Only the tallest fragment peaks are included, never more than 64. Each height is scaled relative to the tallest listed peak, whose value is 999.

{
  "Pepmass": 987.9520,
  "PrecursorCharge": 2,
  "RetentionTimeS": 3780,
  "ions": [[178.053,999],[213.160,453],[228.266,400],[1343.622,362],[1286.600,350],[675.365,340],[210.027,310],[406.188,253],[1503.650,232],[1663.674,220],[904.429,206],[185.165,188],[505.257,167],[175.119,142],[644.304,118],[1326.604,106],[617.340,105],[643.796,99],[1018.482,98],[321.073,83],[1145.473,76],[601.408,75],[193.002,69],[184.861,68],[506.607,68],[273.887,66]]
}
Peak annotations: 175.12 y1 +R | 406.19 y3 +C(cam)A | 505.26 y4 +V | 675.37 y6 +GL | 904.43 y9 +GGD | 1018.48 y10 +N | 1286.60 y13 +PGN | 643.80 y13^2 | 1343.62 y14 +G | 1503.65 y15 +C(cam) | 1663.67 y16 +C(cam) | 213.16 b2 +VL | 1326.60 y14-NH3 | 185.17 a2
Possible peptides:
1) VLVC(cam)C(cam)GPGNNGGDGLVC(cam)AR (high)
Backbone bonds with an ion: 11 of 18
Precursor neutral mass: 1973.889 Da
Order not fixed by the main ion series: V1-L2, P7-N9, G11-D13, G14-L15, C17-A18

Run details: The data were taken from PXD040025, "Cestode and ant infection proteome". Derived from Temnothorax nylanderi. The protease here was trypsin. Acquired on Q Exactive HF with HCD.